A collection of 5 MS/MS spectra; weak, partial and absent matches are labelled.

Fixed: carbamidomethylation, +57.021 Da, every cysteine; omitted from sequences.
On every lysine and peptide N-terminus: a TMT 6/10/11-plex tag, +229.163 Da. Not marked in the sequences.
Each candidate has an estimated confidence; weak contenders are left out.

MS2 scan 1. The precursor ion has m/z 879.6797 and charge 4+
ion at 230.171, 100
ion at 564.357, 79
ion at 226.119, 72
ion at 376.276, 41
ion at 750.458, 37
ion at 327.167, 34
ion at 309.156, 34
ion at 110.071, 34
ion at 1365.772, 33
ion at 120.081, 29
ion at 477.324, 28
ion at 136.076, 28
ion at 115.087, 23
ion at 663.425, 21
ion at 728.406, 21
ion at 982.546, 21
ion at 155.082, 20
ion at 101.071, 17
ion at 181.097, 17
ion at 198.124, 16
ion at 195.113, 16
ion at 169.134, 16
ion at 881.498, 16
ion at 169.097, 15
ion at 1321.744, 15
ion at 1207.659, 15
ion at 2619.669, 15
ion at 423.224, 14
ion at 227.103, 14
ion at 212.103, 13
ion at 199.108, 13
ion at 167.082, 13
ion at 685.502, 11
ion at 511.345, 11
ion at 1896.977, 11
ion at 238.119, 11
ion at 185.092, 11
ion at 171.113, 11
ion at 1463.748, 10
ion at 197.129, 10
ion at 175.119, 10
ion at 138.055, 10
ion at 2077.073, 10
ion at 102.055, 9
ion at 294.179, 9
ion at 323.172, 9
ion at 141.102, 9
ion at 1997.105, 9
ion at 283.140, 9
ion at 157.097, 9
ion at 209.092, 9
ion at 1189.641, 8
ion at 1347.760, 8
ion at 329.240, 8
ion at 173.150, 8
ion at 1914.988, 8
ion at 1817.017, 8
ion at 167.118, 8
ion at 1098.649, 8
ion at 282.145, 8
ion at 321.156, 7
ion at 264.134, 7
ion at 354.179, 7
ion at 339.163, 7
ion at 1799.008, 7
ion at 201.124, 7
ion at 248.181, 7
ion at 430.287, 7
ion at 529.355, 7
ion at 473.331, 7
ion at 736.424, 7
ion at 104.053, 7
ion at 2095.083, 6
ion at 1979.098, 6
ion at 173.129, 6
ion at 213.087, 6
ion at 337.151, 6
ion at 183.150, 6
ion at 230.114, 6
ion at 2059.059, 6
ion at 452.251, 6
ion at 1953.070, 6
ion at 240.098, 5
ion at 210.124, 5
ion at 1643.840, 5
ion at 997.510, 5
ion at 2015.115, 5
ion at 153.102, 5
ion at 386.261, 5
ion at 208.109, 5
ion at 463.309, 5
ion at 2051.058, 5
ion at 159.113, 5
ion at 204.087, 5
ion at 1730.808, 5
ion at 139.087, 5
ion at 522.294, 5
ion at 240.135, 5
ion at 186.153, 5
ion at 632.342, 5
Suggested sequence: LSVGSVTS[+79.9663]RPS[+79.9663]TPTLGT[+79.9663]PTPQTMSVSTK
Est. probability: 0.20
Not ruled out: LSVGSVTS[+79.9663]RPS[+79.9663]TPTLGTPT[+79.9663]PQTMSVSTK 0.20; LSVGSVT[+79.9663]SRPS[+79.9663]TPTLGT[+79.9663]PTPQTMSVSTK 0.15; LSVGSVT[+79.9663]SRPS[+79.9663]TPTLGTPT[+79.9663]PQTMSVSTK 0.15
The site of the modification is ambiguous.
Observed mass: 3514.690 Da
Identified fragments for the leading candidate: 101.07 (imm Q); 104.05 (imm M); 230.17 (tag ion); 309.16 (internal TPQ-H2O); 327.17 (internal TPQ); 376.28 (y1); 430.29 (b2); 477.32 (y2); 511.35 (b3-H2O); 529.36 (b3); 564.36 (y3); 663.43 (y4); 750.46 (y5); 881.50 (y6); 982.55 (y7); 1098.65 (b9-H3PO4); 1189.64 (y9-H2O); 1207.66 (y9); 1463.75 (b12-H3PO4)

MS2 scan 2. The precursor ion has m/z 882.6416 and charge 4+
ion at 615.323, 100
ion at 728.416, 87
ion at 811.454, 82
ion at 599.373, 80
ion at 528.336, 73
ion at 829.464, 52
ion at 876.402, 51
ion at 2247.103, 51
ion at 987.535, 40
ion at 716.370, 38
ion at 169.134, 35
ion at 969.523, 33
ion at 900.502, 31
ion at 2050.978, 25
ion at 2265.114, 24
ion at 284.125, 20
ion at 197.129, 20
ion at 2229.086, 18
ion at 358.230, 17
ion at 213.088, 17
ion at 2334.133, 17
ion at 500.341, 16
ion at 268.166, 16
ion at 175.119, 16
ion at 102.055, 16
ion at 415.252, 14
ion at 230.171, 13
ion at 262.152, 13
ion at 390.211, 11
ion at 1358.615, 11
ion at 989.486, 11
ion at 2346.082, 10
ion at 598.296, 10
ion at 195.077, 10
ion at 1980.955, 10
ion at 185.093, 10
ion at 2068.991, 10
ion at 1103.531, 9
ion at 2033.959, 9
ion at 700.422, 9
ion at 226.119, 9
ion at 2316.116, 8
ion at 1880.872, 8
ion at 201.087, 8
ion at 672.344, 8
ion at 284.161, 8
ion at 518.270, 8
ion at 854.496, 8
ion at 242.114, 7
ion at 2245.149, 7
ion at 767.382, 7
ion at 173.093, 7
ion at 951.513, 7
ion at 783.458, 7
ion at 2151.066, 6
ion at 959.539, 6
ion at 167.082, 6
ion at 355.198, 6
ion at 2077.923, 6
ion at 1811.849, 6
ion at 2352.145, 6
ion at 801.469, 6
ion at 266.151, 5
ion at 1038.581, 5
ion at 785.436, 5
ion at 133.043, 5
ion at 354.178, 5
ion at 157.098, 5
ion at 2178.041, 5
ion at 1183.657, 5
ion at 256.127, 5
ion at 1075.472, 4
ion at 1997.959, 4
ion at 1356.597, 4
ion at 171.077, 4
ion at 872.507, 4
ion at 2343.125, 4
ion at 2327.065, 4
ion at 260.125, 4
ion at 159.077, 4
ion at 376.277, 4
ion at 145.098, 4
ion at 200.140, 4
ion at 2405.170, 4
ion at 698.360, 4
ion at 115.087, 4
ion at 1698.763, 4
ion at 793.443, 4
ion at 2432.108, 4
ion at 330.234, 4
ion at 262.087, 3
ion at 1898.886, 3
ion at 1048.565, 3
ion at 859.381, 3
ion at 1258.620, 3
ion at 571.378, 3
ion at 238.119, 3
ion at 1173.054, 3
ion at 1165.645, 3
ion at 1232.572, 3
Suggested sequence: QGLAETASPVAVS[+79.9663]LRS[+79.9663]DGS[+79.9663]ENLCTPQQSR
Est. probability: 0.85
Matched intensity: 73% | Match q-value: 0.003 | Taxon: Homo sapiens | Observed mass: 3526.537 Da
Identified fragments: 102.06 (imm E); 133.04 (imm C(cam)); 145.10 (internal TA-CO); 157.10 (internal SP-CO); 159.08 (internal AS); 167.08 (internal SP-H2O); 169.13 (internal PV-CO); 173.09 (internal TA); 175.12 (y1); 185.09 (internal SP); 197.13 (internal PV); 201.09 (internal AE); 226.12 (internal PQ); 230.17 (tag ion); 242.11 (internal TAS-H2O); 260.13 (internal TAS); 262.09 (internal CT); 262.15 (y2); 266.15 (internal SPV-H2O); 268.17 (internal PVA); 284.16 (internal SPV); 330.23 (a1); 354.18 (internal PQQ); 355.20 (internal ASPV); 358.23 (b1); 390.21 (y3); 415.25 (b2); 500.34 (a3); 518.27 (y4); 528.34 (b3); 571.38 (a4); 598.30 (y5-NH3); 599.37 (b4); 615.32 (y5); 698.36 (y6-H2O); 700.42 (a5); 716.37 (y6); 728.42 (b5); 801.47 (a6); 811.45 (b6-H2O); 829.46 (b6); 859.38 (y7-NH3); 872.51 (a7); 876.40 (y7); 900.50 (b7); 959.54 (a8); 969.52 (b8-H2O); 987.54 (b8); 989.49 (y8); 1103.53 (y9); 1165.65 (b10-H2O); 1183.66 (b10); 1232.57 (y10); 1358.62 (y12-H3PO4); 2327.07 (b20-H3PO4)

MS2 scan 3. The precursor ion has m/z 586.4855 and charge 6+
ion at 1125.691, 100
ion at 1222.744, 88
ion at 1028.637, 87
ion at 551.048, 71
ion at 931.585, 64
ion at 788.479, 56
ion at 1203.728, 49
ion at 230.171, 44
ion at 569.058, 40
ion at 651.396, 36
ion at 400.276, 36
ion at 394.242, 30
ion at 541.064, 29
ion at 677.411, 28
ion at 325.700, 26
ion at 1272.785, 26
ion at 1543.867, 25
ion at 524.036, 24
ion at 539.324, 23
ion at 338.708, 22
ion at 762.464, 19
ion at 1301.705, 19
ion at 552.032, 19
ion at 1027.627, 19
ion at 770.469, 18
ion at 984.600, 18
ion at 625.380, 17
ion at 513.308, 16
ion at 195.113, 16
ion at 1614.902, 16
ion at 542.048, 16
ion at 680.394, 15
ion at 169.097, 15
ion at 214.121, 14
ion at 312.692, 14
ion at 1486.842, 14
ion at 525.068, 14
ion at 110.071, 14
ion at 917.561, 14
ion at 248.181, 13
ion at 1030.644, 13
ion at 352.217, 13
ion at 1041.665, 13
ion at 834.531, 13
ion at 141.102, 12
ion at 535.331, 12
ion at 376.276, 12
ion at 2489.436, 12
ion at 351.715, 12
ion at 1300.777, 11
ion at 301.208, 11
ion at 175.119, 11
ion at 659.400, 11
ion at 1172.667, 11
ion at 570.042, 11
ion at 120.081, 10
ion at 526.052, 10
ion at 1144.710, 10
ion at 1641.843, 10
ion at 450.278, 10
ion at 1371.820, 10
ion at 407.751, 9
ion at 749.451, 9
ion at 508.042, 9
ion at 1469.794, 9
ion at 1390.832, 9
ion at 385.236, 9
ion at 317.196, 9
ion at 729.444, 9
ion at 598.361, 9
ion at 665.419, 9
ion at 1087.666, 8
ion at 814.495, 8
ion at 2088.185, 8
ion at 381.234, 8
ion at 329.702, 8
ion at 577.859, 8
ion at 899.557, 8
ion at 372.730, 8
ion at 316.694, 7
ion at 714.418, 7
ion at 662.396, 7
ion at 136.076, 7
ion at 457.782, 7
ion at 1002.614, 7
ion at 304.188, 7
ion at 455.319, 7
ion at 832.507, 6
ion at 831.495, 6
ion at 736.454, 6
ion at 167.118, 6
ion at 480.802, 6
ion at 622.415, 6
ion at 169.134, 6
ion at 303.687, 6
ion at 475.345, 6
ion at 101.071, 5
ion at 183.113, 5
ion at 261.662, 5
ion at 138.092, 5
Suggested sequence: AVPGGS[+79.9663]PKS[+79.9663]PAN[+0.9840]GAVTLPAPPPPPVLRPPR
Est. probability: 0.90
Matched intensity: 30% | Taxon: Homo sapiens | Observed mass: 3512.869 Da
Identified fragments: 175.12 (y1); 230.17 (tag ion); 301.21 (b1); 400.28 (b2); 457.78 (y8-NH3 2+); 680.39 (b6-H3PO4); 834.53 (y7); 931.59 (y8); 1028.64 (y9); 1125.69 (y10); 1222.74 (y11); 1301.71 (b9-H3PO4); 1390.83 (y13); 1469.79 (b11-H3PO4); 1641.84 (b13-H3PO4)

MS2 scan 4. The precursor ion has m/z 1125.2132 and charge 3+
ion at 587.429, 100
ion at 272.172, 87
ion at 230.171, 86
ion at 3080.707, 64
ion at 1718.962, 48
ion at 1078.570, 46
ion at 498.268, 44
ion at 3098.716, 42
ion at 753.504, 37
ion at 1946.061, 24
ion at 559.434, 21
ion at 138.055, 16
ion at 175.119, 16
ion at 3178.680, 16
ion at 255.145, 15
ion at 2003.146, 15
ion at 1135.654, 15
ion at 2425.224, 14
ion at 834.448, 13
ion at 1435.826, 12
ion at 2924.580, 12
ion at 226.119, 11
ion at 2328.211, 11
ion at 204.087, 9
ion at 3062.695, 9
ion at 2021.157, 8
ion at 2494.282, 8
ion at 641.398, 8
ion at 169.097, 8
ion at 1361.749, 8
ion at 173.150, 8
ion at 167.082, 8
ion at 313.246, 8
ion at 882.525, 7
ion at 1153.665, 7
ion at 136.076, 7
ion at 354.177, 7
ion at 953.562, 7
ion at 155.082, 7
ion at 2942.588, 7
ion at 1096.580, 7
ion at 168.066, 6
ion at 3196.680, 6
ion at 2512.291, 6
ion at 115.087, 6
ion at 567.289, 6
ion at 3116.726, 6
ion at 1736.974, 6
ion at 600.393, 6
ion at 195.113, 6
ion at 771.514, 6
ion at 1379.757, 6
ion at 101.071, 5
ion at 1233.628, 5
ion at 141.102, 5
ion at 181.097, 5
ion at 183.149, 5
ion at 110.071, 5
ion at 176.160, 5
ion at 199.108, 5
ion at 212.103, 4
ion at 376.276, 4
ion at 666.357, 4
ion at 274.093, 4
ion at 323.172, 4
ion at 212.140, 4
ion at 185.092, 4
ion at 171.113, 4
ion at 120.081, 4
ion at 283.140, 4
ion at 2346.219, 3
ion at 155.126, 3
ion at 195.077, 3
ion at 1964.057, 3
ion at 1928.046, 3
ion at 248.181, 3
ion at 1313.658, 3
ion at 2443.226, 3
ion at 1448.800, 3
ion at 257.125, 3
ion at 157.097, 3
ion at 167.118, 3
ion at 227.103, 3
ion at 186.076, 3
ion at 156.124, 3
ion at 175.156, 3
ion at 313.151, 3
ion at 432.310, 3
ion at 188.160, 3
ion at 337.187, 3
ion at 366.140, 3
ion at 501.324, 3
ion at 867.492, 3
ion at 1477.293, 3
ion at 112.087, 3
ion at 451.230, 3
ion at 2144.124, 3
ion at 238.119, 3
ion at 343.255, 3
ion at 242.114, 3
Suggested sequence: KPSPS[+79.9663]ES[+79.9663]PEPWKPFPAVS[+79.9663]PEPR
Est. probability: 0.65
Not ruled out: KPS[+79.9663]PSES[+79.9663]PEPWKPFPAVS[+79.9663]PEPR 0.15; KPS[+79.9663]PS[+79.9663]ESPEPWKPFPAVS[+79.9663]PEPR 0.10
The site of the modification is ambiguous.
Taxon: Homo sapiens | Observed mass: 3372.618 Da
Identified fragments for the leading candidate: 112.09 (imm R-NH3); 120.08 (imm F); 141.10 (internal PA-CO); 157.10 (internal PS-CO); 167.08 (internal PS-H2O); 169.10 (internal PA); 171.11 (internal AV); 175.12 (y1); 185.09 (internal PS); 199.11 (internal PE-CO); 227.10 (internal PE); 230.17 (tag ion); 255.15 (y2-NH3); 272.17 (y2); 498.27 (y4); 559.43 (a1); 567.29 (y5-H3PO4); 587.43 (b1); 641.40 (internal PWK); 666.36 (y6-H3PO4); 753.50 (b3-H2O); 771.51 (b3); 834.45 (y8-H3PO4); 867.49 (internal PEPWK); 1078.57 (y10-H3PO4); 1233.63 (b7-H3PO4); 1435.83 (y11-H3PO4); 1718.96 (y13-H3PO4)

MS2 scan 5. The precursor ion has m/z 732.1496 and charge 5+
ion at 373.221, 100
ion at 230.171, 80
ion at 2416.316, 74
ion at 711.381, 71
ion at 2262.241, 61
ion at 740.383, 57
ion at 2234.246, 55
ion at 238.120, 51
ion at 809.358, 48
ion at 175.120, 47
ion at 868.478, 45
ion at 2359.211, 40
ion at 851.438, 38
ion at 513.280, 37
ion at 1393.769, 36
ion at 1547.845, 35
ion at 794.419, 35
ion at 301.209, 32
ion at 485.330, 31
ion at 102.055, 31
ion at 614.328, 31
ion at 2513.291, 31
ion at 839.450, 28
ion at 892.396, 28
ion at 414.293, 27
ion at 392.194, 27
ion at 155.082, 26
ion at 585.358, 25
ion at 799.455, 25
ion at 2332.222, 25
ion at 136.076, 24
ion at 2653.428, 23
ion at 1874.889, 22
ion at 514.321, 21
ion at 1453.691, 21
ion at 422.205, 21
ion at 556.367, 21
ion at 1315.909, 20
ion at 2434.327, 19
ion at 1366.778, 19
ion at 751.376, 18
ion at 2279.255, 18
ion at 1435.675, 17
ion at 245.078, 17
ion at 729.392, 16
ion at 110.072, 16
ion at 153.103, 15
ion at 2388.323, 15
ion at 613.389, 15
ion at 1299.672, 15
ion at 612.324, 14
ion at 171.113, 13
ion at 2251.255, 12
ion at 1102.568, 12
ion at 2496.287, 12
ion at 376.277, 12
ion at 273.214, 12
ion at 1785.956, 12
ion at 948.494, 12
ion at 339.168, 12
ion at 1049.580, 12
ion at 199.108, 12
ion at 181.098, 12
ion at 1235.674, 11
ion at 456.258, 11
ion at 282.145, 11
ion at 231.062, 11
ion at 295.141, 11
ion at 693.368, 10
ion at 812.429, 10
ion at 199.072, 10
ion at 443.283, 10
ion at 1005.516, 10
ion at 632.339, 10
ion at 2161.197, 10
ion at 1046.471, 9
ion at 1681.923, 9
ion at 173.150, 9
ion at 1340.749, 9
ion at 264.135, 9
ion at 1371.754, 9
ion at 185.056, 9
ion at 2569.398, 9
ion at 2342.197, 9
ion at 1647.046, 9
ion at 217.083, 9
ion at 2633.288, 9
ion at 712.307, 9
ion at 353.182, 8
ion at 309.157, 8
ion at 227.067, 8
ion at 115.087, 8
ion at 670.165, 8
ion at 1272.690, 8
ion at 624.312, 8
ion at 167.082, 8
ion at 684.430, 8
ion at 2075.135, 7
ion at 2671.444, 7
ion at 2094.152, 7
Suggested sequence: ALAAGADS[+79.9663]PKTEEARPSPAPGPGT[+79.9663]PTGT[+79.9663]PTR
Est. probability: 0.70
Not ruled out: ALAAGADS[+79.9663]PKTEEARPS[+79.9663]PAPGPGTPTGT[+79.9663]PTR 0.15; ALAAGADSPKTEEARPS[+79.9663]PAPGPGT[+79.9663]PTGT[+79.9663]PTR 0.05
The site of the modification is ambiguous.
Taxon: Homo sapiens | Observed mass: 3655.712 Da
Identified fragments for the leading candidate: 102.06 (imm E); 175.12 (y1); 230.17 (tag ion); 264.14 (internal PSP-H2O); 273.21 (a1); 282.15 (internal PSP); 301.21 (b1); 309.16 (internal PGPG); 353.18 (internal PSPA); 373.22 (y3); 414.29 (b2); 456.26 (y4-H3PO4); 485.33 (b3); 513.28 (y5-H3PO4); 556.37 (b4); 613.39 (b5); 614.33 (y6-H3PO4); 684.43 (b6); 711.38 (y7-H3PO4); 712.31 (y6); 799.46 (b7); 809.36 (y7); 868.48 (b8-H3PO4); 892.40 (y8-H3PO4); 1046.47 (y10-H3PO4); 1681.92 (b13-H3PO4); 2342.20 (b19-NH3); 2359.21 (b19); 2513.29 (b21); 2569.40 (b23-H3PO4)

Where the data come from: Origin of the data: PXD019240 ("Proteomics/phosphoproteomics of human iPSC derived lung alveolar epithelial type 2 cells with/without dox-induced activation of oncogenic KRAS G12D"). Source species: Homo sapiens. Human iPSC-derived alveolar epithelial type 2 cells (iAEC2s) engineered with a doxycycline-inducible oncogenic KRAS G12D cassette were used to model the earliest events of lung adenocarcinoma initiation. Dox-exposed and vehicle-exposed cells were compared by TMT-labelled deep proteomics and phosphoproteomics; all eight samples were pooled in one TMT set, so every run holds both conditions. Digestion was done with trypsin. Mass spectrometer used: Q Exactive HF-X. Charge deconvolution was applied to those fragments whose charge was readable.